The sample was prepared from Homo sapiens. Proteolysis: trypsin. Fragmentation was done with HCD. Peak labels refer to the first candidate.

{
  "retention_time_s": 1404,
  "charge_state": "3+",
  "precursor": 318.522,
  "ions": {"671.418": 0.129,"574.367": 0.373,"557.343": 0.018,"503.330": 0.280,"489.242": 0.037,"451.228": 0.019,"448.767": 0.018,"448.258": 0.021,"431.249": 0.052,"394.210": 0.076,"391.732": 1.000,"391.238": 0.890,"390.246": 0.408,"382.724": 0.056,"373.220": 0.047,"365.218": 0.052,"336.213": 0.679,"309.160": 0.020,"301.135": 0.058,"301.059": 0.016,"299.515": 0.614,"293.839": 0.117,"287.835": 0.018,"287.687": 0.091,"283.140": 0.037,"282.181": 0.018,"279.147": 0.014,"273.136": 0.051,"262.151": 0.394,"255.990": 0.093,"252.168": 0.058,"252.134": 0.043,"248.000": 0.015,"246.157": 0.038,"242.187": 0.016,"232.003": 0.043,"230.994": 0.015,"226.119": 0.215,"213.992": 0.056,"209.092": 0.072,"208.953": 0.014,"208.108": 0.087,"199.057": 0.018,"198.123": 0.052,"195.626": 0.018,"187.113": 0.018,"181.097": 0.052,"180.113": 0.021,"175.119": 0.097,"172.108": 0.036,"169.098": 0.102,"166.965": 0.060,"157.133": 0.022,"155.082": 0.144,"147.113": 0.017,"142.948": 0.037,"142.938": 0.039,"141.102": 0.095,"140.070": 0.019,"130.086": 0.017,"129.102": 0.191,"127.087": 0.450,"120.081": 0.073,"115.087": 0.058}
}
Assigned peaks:
ion	m/z
a(2)	127.087
internal PA-CO	141.102
b(2)	155.082
internal PA	169.098
y(1)	175.119
y(3)-NH3++	187.113
y(3)++	195.626
internal PQ-CO	198.123
internal PQ	226.119
internal LK	242.187
y(4)++	252.168
y(2)	262.151
internal PAL	282.181
b(3)	283.140
y(5)++	287.687
y(8)+++	299.515
y(6)++	336.213
y(3)-NH3	373.220
y(3)	390.246
y(7)-H2O++	391.238
y(7)-NH3++	391.732
internal PQPA	394.210
y(8)++	448.767
b(5)	451.228
y(4)	503.330
y(5)-NH3	557.343
y(5)	574.367
y(6)	671.418
Leading candidate: GPQPALKSR, confident
Modified residues: none
Calculated mass: 952.5454 Da
Matched intensity: 79%
Bonds covered: 8 of 8
Protein match: Protein phosphatase Slingshot homolog 3 (SSH3, Q8TE77)
Location: 592-600
Taxon: Homo sapiens
Residues the ladder does not order: none